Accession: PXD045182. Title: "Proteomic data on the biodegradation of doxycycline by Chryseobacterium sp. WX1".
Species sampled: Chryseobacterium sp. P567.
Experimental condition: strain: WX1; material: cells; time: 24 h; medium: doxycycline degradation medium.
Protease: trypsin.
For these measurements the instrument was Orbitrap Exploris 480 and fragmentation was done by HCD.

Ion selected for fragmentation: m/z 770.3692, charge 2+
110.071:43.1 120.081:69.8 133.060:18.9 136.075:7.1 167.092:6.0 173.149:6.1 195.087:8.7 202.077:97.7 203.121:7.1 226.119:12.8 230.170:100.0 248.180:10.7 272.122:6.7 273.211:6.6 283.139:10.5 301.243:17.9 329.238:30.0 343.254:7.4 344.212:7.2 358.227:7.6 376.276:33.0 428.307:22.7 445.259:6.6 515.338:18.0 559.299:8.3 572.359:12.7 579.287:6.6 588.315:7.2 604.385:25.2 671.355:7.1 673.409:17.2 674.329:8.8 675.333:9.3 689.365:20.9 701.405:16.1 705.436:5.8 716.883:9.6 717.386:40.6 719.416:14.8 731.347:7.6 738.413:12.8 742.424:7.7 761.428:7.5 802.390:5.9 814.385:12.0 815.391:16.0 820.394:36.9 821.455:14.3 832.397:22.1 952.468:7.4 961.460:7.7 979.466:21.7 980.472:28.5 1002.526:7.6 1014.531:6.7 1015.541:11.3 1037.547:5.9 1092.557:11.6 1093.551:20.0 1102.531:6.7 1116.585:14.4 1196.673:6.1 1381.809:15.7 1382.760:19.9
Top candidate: [TMT6plex]-TQETMPQGFSAN
How sure: 75%
Other candidates: none found
Neutral mass: 1538.724 Da
Fragment annotation: 133.060: y1 +N, 588.315: b3 +[TMT6plex]-TQE, 689.365: b4 +T, 820.394: b5 +M, 1102.531: b8 +PQG, 671.355: b4-18, 802.390: b5-18, 120.081: F immonium, 230.170: cleaved tag